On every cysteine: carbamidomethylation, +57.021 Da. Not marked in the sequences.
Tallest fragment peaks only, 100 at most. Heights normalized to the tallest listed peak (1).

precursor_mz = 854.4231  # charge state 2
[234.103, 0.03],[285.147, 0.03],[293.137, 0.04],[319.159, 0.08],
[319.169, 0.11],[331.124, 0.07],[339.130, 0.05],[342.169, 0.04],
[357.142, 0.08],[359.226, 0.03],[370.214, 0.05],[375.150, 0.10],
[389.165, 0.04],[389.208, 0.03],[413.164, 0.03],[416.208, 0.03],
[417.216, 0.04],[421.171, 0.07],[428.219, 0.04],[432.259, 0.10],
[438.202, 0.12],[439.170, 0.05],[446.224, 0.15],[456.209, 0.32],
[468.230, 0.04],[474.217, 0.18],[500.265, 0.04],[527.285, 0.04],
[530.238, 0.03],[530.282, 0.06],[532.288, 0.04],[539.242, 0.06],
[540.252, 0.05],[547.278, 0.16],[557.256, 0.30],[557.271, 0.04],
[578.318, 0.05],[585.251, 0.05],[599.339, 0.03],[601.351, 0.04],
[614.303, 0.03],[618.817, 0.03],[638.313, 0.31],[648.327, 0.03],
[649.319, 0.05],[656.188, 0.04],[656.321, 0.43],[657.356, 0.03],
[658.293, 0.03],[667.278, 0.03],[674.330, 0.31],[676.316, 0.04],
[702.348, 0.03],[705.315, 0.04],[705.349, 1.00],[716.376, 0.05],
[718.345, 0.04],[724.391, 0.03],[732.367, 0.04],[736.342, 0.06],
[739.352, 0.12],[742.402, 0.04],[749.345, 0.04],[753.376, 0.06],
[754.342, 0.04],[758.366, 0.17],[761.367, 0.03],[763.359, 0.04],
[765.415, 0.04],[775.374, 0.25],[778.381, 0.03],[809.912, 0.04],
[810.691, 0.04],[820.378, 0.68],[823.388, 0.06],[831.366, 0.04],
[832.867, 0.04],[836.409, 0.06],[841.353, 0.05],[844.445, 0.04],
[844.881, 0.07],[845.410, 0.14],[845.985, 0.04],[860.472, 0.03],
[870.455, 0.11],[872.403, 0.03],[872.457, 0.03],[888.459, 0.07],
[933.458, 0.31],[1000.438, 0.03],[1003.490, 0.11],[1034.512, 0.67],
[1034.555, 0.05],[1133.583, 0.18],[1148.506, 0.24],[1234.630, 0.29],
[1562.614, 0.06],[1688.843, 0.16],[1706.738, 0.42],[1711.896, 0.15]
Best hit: GTESVTVTLN[Deamidated]GTDISGR - 99%
Mods: deamidation on N10
Monoisotopic mass: 1706.8323 Da
Protein: Outer membrane autotransporter barrel domain protein (Amuc_0687, B2UPY9)
Organism: Akkermansia muciniphila
Precursor neutral mass: 1706.832 Da
Residues the ladder does not order: G1-S4, S15-R17
Explained peaks: y(7) at 705.35 | y(8) at 820.38 | y(10) at 1034.51 | b(7)-H2O at 656.32 | b(5)-H2O at 456.21 | b(7) at 674.33 | y(9) at 933.46 | b(6)-H2O at 557.26 | y(12) at 1234.63 | b(8) at 775.37 | b(5) at 474.22 | y(11) at 1133.58 | y(5) at 547.28 | a(5) at 446.22 | p-H2O++ at 845.41 | b(10) at 1003.49 | y(3) at 319.17 | b(9)-H2O at 870.46 | b(4) at 375.15 | y(4) at 432.26 | b(4)-H2O at 357.14 | b(9) at 888.46 | y(6) at 648.33 | y(14)-NH3++ at 702.35 | a(9) at 860.47

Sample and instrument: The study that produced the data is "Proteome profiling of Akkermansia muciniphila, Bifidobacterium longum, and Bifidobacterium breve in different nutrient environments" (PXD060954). The biological source of the sample is Akkermansia muciniphila ATCC BAA-835. Recorded for this sample: strain: ATCC BAA-835; treatment: monoculture; medium: BHI base medium; material: cell pellet; time: 24 h. Peptides were produced with trypsin as the protease. Analysis was carried out on timsTOF Pro.